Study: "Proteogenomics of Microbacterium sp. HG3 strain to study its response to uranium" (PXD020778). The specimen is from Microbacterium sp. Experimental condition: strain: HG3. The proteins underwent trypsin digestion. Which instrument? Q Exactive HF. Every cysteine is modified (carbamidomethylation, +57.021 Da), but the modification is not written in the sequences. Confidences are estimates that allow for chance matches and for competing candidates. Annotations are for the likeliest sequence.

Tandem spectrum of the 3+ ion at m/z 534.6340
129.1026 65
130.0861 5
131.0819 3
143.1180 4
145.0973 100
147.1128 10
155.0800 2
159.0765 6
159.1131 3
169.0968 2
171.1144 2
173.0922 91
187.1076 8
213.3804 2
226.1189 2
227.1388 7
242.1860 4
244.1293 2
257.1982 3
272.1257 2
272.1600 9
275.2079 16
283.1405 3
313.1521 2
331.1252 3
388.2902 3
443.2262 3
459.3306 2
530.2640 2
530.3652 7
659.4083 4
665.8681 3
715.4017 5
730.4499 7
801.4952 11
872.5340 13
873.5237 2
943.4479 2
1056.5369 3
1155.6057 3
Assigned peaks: {"129.10": "y1-H2O", "130.09": "y1-NH3", "131.08": "internal SA-CO", "143.12": "internal AV-CO", "145.10": "a2", "147.11": "y1", "155.08": "b2-H2O", "159.08": "internal SA", "159.11": "internal VS-CO", "169.10": "internal VS-H2O", "171.11": "internal AV", "173.09": "b2", "187.11": "internal VS", "242.19": "internal LK", "244.13": "internal DK", "257.20": "y2-H2O", "272.13": "internal AAE", "272.16": "b3", "275.21": "y2", "331.13": "internal SAGD", "388.29": "y3", "459.33": "y4", "530.37": "y5", "659.41": "y6", "665.87": "y14++", "715.40": "y15++", "730.45": "y7", "801.50": "y8", "872.53": "y9"}
Top candidate: TAVSAGDKAAAEAALKK
Estimated confidence: very high
Error: +1.1 ppm; Explained intensity: 93%; From protein: Small ribosomal subunit protein bS20 (rpsT, A0A4Y4B5S7)